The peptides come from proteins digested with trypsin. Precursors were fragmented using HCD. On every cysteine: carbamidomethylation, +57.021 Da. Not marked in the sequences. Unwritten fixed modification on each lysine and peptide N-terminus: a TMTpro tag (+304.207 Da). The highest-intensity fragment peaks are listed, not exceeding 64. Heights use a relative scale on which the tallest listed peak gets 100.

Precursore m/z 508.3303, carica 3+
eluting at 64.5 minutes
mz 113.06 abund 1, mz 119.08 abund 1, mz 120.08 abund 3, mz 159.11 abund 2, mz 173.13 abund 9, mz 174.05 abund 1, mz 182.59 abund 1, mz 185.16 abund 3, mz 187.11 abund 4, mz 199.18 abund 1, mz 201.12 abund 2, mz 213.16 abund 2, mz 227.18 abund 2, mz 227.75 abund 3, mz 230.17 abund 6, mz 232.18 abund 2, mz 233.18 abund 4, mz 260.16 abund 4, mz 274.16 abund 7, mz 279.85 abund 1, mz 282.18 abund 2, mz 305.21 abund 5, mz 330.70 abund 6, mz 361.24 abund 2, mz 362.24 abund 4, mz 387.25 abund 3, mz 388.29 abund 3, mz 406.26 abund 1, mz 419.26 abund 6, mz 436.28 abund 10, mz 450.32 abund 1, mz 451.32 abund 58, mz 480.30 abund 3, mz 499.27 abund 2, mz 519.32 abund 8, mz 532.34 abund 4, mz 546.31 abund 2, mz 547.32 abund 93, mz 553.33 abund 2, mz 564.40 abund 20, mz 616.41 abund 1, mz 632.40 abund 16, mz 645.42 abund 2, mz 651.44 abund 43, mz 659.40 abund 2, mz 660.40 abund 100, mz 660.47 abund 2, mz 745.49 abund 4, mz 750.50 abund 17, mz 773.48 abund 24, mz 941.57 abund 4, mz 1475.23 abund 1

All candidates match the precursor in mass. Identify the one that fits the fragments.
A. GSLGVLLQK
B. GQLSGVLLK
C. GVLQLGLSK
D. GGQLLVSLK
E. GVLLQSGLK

GGQLLVSLK, listed as D.

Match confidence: 99%
Ions assigned:
mz,ion
451.32,y1 +K
564.40,y2 +L
651.44,y3 +S
750.50,y4 +V
362.24,b1 +G
419.26,b2 +G
547.32,b3 +Q
660.40,b4 +L
773.48,b5 +L
941.57,b7-H2O
519.32,a3
632.40,a4
745.49,a5
159.11,internal VS-CO
173.13,internal SL-CO
185.16,internal LV-CO
187.11,internal VS
199.18,internal LL-CO
201.12,internal SL
213.16,internal LV
227.18,internal LL
305.21,cleaved tag